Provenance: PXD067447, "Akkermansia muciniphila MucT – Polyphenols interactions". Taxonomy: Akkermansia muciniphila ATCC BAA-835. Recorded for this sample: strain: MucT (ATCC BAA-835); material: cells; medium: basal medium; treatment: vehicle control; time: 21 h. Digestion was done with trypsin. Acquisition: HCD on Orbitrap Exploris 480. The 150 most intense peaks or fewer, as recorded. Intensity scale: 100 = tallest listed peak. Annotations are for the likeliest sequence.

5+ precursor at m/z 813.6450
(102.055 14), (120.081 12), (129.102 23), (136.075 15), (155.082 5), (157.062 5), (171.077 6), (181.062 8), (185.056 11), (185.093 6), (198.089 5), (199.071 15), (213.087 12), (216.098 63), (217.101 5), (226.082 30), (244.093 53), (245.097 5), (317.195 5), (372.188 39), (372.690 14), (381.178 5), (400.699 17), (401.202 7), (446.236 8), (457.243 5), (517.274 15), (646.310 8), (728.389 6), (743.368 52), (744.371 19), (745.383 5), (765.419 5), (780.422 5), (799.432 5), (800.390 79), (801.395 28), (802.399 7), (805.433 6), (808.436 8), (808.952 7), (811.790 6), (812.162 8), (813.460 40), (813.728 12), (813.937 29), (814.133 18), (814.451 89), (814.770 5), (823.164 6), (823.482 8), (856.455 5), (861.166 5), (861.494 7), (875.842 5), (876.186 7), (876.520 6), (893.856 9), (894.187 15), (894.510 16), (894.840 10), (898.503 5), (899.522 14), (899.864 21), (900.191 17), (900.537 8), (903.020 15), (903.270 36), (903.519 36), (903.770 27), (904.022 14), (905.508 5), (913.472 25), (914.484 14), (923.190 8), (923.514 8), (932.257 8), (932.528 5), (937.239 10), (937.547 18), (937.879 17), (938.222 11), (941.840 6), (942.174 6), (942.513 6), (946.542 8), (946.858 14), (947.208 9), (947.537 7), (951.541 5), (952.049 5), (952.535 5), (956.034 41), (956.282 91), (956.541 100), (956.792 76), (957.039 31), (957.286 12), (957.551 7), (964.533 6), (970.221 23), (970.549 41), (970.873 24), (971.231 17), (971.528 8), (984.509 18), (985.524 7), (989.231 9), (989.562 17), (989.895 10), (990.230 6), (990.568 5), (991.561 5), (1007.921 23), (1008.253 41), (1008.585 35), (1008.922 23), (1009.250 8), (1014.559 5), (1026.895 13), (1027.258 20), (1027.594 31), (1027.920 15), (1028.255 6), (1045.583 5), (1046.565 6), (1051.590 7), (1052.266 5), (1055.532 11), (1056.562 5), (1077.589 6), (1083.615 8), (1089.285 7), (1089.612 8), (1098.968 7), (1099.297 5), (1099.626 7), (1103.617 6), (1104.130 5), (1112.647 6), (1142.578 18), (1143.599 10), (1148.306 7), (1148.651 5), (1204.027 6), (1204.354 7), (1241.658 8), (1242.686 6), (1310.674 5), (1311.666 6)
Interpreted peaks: 317.20 = y_3, 446.24 = y_4, 517.27 = y_5, 646.31 = y_6, 743.37 = y_7, 372.19 = y_7++, 800.39 = y_8, 400.70 = y_8++, 913.47 = y_9, 457.24 = y_9++, 984.51 = y_10, 1055.53 = y_11, 1142.58 = y_12, 1241.66 = y_13, 808.44 = y_16++, 989.23 = y_29+++, 244.09 = b_2, 1103.62 = b_21++, 941.84 = b_26+++, 799.43 = y_16-H2O++, 226.08 = b_2-H2O, 216.10 = a_2, 381.18 = int(PDPA), 102.06 = Imm-E, 120.08 = Imm-F, 217.10 = a_2 iso1, 245.10 = b_2 iso1, 372.69 = y_7++ iso1, 401.20 = y_8++ iso1, 744.37 = y_7 iso1, 801.40 = y_8 iso1, 802.40 = y_8 iso2, 914.48 = y_9 iso1, 942.17 = b_26+++ iso1, 942.51 = b_26+++ iso2, 989.56 = y_29+++ iso1, 989.90 = y_29+++ iso2, 990.23 = y_29+++ iso3
Leading candidate: NEPDPAFSLKPVAARLSELLGKDVKFVSAAIGPEAEAAR
Est. probability: 90%
PTMs: none
Intensity explained: 29%
Cleavages seen: 15 of 38
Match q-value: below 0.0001
Protein: Phosphoglycerate kinase (pgk, B2UKW8)
Position in protein: 65-103
Organism: Akkermansia muciniphila
Observed mass: 4063.189 Da
Order not fixed by the main ion series: N1-E2, P3-K10, P11-G21, K22-D23, V24-F26, A37-R39